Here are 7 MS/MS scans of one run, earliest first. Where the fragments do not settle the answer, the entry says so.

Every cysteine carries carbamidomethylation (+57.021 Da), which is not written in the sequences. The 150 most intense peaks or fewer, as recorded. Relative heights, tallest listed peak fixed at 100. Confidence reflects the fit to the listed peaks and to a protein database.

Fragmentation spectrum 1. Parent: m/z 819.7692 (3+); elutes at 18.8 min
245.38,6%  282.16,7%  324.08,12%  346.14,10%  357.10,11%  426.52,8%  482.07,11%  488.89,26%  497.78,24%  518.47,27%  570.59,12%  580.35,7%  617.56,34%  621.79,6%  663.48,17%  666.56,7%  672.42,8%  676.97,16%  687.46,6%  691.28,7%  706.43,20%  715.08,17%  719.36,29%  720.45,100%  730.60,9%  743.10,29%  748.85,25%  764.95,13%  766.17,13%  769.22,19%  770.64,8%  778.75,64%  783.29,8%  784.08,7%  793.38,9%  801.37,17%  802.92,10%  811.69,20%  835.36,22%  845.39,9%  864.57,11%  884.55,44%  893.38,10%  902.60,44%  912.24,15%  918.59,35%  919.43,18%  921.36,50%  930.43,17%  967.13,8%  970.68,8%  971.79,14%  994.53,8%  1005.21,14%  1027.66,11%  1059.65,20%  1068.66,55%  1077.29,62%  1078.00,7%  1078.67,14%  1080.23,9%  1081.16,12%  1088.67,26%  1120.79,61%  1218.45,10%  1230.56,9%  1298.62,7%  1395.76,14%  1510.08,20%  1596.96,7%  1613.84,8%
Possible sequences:
- RGIPQIEVTFDIDAN[Deamidated]GIVNVSAK: 0.85
Theoretical neutral mass: 2456.2911 Da | Matched intensity: 39% | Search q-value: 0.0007 | Taxon: Eubacterium limosum | Precursor neutral mass: 2456.286 Da
Peaks accounted for:
- b9++, 497.78
- y5+, 518.47
- y6+, 617.56
- y7+, 730.60
- b13++, 743.10
- b14++, 778.75
- y15++, 783.29
- b16++, 864.57
- y9-H2O+, 884.55
- y9+, 902.60
- b17-H2O++, 912.24
- b17++, 921.36
- b18++, 970.68
- b9+, 994.53
- b19++, 1027.66
- b20++, 1077.29
- y11+, 1088.67
- b21++, 1120.79

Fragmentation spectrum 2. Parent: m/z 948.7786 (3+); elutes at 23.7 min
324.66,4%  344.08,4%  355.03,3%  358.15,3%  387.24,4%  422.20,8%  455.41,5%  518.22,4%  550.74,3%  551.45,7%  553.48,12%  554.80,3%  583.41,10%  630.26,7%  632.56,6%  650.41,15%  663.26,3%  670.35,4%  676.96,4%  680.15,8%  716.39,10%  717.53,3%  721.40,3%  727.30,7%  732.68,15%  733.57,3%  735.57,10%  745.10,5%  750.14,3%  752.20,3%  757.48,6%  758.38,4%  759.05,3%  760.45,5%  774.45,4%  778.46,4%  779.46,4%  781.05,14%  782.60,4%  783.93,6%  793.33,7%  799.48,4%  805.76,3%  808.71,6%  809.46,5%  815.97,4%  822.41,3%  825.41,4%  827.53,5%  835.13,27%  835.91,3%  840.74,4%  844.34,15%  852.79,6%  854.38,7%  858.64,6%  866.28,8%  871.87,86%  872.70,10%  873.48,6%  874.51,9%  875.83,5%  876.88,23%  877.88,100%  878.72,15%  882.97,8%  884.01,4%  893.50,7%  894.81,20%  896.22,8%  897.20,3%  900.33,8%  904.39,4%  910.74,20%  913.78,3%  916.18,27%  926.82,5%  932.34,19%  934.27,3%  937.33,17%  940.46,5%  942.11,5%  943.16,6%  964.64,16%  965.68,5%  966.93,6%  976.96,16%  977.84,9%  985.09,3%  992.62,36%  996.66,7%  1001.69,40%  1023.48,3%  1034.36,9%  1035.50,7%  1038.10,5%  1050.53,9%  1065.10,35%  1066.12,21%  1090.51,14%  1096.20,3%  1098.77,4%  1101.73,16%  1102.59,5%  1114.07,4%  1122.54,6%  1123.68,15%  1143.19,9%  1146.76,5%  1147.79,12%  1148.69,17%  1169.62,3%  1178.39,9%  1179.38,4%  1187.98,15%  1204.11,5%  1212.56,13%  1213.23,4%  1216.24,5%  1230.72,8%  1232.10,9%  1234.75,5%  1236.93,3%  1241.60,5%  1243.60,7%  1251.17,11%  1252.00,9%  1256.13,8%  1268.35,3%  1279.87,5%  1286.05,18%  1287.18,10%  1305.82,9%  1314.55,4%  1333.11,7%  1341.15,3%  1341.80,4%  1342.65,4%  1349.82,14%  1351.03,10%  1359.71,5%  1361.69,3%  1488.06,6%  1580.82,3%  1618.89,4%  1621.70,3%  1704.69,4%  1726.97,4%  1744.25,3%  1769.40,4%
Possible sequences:
- VN[Deamidated]EKEDKPLSSEEQEHADEVQFGAK: 0.65
- VNEKEDKPLSSEEQ[Deamidated]EHADEVQFGAK: 0.15
- VNEKEDKPLSSEEQEHADEVQ[Deamidated]FGAK: 0.15
Taxon: Eubacterium limosum | Precursor neutral mass: 2843.314 Da
Peaks accounted for for the leading candidate:
- b5-H2O+, 583.41
- y12++, 680.15
- b6+, 716.39
- b6+ M+1, 717.53
- y7+, 778.46
- b7+ or y15-NH3++, 844.34
- y23+++, 877.88
- y8+, 893.50
- y16++, 896.22
- b24+++, 900.33
- y24+++, 916.18
- b16-H2O++, 932.34
- y9+, 964.64
- y9+ M+1, 965.68
- b18++, 1034.36
- y19++, 1065.10
- y10+, 1101.73
- y10+ M+1, 1102.59
- b10-H2O+, 1123.68
- y21-H2O++, 1178.39
- y11+, 1230.72
- y22++, 1251.17
- b22++, 1286.05
- b24++, 1349.82

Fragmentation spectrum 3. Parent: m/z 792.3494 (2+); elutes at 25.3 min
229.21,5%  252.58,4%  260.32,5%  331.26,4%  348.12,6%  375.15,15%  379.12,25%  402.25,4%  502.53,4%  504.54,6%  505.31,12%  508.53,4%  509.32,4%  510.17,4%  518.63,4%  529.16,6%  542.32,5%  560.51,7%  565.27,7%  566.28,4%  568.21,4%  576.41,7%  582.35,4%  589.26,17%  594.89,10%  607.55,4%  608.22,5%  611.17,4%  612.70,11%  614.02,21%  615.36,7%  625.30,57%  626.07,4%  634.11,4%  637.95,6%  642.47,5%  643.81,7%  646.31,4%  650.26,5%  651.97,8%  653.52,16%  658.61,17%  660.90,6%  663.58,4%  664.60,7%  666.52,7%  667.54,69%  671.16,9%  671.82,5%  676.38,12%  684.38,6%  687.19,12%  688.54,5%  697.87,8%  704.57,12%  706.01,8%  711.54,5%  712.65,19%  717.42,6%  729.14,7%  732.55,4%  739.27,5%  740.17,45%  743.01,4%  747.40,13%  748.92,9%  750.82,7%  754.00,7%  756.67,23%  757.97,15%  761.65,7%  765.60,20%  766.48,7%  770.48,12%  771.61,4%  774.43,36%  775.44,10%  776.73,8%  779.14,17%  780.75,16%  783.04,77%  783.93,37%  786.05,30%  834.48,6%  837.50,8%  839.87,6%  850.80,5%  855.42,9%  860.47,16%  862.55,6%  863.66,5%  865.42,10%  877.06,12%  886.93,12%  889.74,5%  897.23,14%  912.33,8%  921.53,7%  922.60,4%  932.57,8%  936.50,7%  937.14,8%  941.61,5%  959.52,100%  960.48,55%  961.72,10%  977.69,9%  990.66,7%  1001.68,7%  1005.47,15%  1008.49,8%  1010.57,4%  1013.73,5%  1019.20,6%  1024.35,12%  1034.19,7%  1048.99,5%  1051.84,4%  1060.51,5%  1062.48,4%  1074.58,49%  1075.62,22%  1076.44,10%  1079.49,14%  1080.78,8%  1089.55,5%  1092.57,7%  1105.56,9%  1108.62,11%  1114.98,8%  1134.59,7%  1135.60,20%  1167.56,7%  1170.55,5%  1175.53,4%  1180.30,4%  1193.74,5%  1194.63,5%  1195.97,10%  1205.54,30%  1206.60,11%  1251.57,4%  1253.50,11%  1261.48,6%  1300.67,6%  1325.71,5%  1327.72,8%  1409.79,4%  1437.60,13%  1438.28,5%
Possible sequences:
- SYQMDPAN[Deamidated]SEEALK: 0.98
Theoretical neutral mass: 1582.6821 Da | Matched intensity: 36% | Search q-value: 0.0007 | Precursor neutral mass: 1582.684 Da
Peaks accounted for:
- y2+, 260.32
- y3+, 331.26
- b3+, 379.12
- b4+, 510.17
- y5+, 589.26
- b5-NH3+, 608.22
- b5+, 625.30
- y12++, 667.54
- y6+, 676.38
- y13++, 748.92
- y7-NH3+, 774.43
- y7-NH3+ M+1, 775.44
- precursor-H2O++, 783.04
- y8+, 862.55
- y9+, 959.52
- y9+ M+1, 960.48
- y10+, 1074.58
- y10+ M+1, 1075.62
- y11+, 1205.54
- y11+ M+1, 1206.60
- b11+, 1253.50
- b13+, 1437.60

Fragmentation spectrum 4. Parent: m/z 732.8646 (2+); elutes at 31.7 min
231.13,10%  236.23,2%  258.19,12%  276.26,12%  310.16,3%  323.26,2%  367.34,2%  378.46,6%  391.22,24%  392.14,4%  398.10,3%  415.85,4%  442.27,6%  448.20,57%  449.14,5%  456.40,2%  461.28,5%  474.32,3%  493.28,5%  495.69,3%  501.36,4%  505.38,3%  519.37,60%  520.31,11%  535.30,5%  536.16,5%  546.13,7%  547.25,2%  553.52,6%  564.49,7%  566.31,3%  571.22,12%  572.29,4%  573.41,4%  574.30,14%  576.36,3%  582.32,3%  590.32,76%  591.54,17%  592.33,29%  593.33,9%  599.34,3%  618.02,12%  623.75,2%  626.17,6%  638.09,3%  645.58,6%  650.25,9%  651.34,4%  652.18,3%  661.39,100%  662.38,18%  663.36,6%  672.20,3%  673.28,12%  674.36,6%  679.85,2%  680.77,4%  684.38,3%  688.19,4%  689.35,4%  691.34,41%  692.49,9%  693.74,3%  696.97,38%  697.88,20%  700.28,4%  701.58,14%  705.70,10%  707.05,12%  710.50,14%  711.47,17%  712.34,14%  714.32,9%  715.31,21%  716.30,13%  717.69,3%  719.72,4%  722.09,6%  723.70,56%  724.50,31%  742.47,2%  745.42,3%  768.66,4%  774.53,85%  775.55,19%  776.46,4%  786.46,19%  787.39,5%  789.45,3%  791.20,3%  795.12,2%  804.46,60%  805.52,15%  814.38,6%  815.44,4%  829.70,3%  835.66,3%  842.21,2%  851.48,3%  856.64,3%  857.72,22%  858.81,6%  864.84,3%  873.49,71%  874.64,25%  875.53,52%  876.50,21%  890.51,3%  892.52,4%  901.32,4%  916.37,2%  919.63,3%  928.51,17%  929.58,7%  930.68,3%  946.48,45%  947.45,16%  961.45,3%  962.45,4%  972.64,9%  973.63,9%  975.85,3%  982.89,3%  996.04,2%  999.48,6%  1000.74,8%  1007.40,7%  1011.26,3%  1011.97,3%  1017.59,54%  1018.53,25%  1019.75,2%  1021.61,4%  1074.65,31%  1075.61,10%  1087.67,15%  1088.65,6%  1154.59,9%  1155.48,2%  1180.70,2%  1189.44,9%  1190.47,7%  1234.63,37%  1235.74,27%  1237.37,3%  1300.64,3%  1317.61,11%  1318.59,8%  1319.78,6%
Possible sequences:
- TEFDVVLAAAGDQ[Deamidated]K: 0.99
Theoretical neutral mass: 1463.7144 Da | Matched intensity: 67% | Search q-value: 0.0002 | Taxon: Eubacterium limosum | Precursor neutral mass: 1463.715 Da
Peaks accounted for:
- b2+, 231.13
- y2-H2O+, 258.19
- y2+, 276.26
- y3+, 391.22
- y3+ M+1, 392.14
- y4+, 448.20
- y4+ M+1, 449.14
- b4+, 493.28
- y5+, 519.37
- y5+ M+1, 520.31
- b5-H2O+, 574.30
- y6+, 590.32
- b5+, 592.33
- b5+ M+1, 593.33
- y12++, 618.02
- y7+, 661.39
- y7+ M+1, 662.38
- b6-H2O+, 673.28
- b6-H2O+ M+1, 674.36
- b6+, 691.34
- b6+ M+1, 692.49
- precursor-H2O++, 723.70
- y8+, 774.53
- y8+ M+1, 775.55
- b7-H2O+, 786.46
- b7-H2O+ M+1, 787.39
- b7+, 804.46
- b7+ M+1, 805.52
- y9+, 873.49
- y9+ M+1, 874.64
- b8+, 875.53
- b8+ M+1, 876.50
- b9-H2O+, 928.51
- b9-H2O+ M+1, 929.58
- b9+, 946.48
- b9+ M+1, 947.45
- y10+, 972.64
- b10-H2O+, 999.48
- b10+, 1017.59
- b10+ M+1, 1018.53
- b11+, 1074.65
- b11+ M+1, 1075.61
- y11+, 1087.67
- y11+ M+1, 1088.65
- y12+, 1234.63
- y12+ M+1, 1235.74
- b13-H2O+, 1300.64

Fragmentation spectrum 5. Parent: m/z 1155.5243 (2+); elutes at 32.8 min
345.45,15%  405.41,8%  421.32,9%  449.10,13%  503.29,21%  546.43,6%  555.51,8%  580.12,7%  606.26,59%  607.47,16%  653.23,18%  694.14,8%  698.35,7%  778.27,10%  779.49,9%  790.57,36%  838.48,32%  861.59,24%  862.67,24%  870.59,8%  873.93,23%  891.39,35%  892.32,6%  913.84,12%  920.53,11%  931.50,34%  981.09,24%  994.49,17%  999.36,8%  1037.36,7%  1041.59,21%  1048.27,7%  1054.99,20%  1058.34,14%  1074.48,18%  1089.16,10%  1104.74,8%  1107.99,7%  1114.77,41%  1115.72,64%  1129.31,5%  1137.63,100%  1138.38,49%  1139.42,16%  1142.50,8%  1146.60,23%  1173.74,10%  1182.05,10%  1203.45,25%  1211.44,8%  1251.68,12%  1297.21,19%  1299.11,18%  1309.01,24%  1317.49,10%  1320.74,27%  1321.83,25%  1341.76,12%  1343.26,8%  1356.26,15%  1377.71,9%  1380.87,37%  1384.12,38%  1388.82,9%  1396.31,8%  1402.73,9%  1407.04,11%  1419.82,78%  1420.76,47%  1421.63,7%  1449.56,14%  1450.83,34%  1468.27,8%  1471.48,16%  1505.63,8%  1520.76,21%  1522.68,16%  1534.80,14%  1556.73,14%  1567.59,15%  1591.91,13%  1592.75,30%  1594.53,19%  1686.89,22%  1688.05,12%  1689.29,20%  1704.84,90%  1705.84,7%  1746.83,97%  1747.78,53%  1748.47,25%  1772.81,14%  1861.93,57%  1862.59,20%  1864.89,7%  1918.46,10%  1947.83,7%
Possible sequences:
- TTFVDPDDPANFEAAINEN[Deamidated]TK: 0.85
- TTFVDPDDPANFEAAIN[Deamidated]ENTK: 0.10
Theoretical neutral mass: 2309.0336 Da | Matched intensity: 50% | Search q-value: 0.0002 | Taxon: Eubacterium limosum | Precursor neutral mass: 2309.034 Da
Peaks accounted for for the leading candidate:
- a4+, 421.32
- b4+, 449.10
- b5-H2O+, 546.43
- y5+, 606.26
- y7+, 790.57
- y8+, 861.59
- y16++, 873.93
- b8+, 891.39
- b8+ M+1, 892.32
- y17++, 931.50
- y18++, 981.09
- b10-H2O+, 1041.59
- y10+, 1137.63
- precursor-H2O++, 1146.60
- b11+, 1173.74
- y11+, 1251.68
- b12+, 1320.74
- b12+ M+1, 1321.83
- y13-NH3+, 1402.73
- y13+, 1419.82
- y13+ M+1, 1420.76
- b13+, 1449.56
- b14+, 1520.76
- y14+, 1534.80
- b15+, 1591.91
- b16-H2O+, 1686.89
- b16-H2O+ M+1, 1688.05
- b16+, 1704.84
- b16+ M+1, 1705.84
- y16+, 1746.83
- y16+ M+1, 1747.78
- y17+, 1861.93
- b18+, 1947.83

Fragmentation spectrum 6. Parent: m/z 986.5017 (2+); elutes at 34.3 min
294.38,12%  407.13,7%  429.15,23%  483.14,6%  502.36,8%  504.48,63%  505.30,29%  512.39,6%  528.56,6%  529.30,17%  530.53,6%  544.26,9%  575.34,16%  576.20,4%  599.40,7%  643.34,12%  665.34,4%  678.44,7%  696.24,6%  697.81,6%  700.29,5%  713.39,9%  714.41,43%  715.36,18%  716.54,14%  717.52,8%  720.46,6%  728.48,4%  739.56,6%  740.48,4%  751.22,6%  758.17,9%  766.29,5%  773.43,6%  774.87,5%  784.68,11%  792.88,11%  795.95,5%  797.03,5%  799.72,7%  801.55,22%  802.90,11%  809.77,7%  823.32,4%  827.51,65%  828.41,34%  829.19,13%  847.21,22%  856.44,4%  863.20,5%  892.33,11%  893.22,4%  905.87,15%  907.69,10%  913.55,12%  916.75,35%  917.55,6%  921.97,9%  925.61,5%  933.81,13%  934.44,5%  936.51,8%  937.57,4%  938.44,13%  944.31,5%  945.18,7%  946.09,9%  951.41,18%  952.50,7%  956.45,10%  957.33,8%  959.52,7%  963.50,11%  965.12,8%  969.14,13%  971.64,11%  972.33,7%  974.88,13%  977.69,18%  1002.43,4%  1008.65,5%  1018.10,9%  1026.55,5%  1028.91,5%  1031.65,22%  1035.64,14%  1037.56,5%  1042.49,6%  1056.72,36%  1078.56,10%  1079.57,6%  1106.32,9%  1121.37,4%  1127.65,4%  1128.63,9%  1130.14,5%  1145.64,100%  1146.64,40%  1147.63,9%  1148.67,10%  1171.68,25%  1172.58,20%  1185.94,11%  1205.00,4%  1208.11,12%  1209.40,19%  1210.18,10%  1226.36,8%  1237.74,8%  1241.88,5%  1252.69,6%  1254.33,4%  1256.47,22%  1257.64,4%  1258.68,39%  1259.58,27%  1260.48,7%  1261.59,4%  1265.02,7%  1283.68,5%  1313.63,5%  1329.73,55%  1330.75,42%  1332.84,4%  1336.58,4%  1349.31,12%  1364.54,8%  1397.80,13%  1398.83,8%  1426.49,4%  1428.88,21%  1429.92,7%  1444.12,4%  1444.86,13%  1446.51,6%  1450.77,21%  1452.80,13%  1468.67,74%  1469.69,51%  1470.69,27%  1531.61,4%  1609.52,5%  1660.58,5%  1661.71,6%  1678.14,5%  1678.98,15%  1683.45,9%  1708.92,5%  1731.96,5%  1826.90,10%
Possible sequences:
- DSDIIVAINN[Deamidated]DPEAPIFK: 0.95
Theoretical neutral mass: 1970.9837 Da | Matched intensity: 53% | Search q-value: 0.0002 | Taxon: Eubacterium limosum | Precursor neutral mass: 1970.989 Da
Peaks accounted for:
- y2+, 294.38
- y4+, 504.48
- y4+ M+1, 505.30
- b5+, 544.26
- y5+, 575.34
- y5+ M+1, 576.20
- b6+, 643.34
- b7+, 714.41
- b7+ M+1, 715.36
- y7+, 801.55
- b8+, 827.51
- b8+ M+1, 828.41
- a9+, 913.55
- y8+, 916.75
- y8+ M+1, 917.55
- precursor-H2O++, 977.69
- y9+, 1031.65
- b10+, 1056.72
- y10-H2O+, 1127.65
- y10-NH3+, 1128.63
- y10+, 1145.64
- y10+ M+1, 1146.64
- b11+, 1171.68
- b11+ M+1, 1172.58
- y11+, 1258.68
- y11+ M+1, 1259.58
- y12+, 1329.73
- y12+ M+1, 1330.75
- b13+, 1397.80
- b13+ M+1, 1398.83
- y13+, 1428.88
- y13+ M+1, 1429.92
- b14-H2O+, 1450.77
- b14+, 1468.67
- b14+ M+1, 1469.69
- b16+, 1678.98

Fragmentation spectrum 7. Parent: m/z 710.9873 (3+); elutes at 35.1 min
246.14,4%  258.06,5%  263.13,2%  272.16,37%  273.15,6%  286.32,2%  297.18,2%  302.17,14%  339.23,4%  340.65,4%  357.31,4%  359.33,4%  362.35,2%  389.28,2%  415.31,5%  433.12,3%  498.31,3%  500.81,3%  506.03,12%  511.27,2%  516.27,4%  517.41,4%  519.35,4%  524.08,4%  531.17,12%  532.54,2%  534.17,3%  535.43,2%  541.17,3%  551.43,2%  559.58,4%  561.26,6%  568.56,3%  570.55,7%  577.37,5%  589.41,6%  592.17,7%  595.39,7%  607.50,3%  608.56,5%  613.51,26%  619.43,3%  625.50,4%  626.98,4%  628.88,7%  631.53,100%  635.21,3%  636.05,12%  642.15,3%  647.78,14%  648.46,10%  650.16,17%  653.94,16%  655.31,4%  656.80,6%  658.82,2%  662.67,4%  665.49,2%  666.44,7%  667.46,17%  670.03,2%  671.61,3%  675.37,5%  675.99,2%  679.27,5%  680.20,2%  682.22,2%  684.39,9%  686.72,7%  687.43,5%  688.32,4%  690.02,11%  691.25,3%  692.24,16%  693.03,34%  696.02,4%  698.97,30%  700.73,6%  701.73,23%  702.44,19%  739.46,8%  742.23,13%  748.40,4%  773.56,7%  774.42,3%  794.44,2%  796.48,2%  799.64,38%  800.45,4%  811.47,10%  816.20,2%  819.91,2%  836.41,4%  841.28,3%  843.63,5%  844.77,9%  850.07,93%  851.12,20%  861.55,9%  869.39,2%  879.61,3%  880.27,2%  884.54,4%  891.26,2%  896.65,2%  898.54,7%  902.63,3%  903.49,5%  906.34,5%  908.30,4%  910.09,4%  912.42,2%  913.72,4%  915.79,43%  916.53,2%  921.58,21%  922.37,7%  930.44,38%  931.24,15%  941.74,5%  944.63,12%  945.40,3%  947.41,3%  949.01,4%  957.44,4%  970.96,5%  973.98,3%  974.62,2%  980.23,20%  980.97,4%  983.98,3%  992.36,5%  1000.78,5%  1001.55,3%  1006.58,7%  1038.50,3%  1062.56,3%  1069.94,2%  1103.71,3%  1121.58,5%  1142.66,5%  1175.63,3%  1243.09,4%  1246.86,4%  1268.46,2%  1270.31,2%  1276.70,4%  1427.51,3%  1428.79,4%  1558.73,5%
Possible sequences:
- GN[Deamidated]EMTDVLMEFPELHDPR: 0.95
Theoretical neutral mass: 2129.9398 Da | Matched intensity: 33% | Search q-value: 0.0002 | Precursor neutral mass: 2129.940 Da
Peaks accounted for:
- y2+, 272.16
- b3+, 302.17
- b4+, 433.12
- b5+, 534.17
- y10++, 636.05
- y16-H2O+++, 647.78
- y16+++, 653.94
- y11++ or y17+++, 692.24
- y12++, 742.23
- y13++, 799.64
- y14++, 850.07
- b8+, 861.55
- y15++, 915.79
- b16-H2O++, 921.58
- b16++, 930.44
- y16++, 980.23
- b9+, 992.36
- b11+, 1268.46

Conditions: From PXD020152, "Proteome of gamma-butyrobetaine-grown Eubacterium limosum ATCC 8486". The sample analysed here came from Eubacterium limosum. Recorded for this sample: strain: ATCC 8486; genome: CP019962.1; material: cells; treatment: gamma-butyrobetaine as growth substrate; dose: 50 mM; medium: defined anaerobic low salt medium. Protein digestion was performed with trypsin. Recorded on Orbitrap Fusion. Fragment tolerance: 0.5 m/z.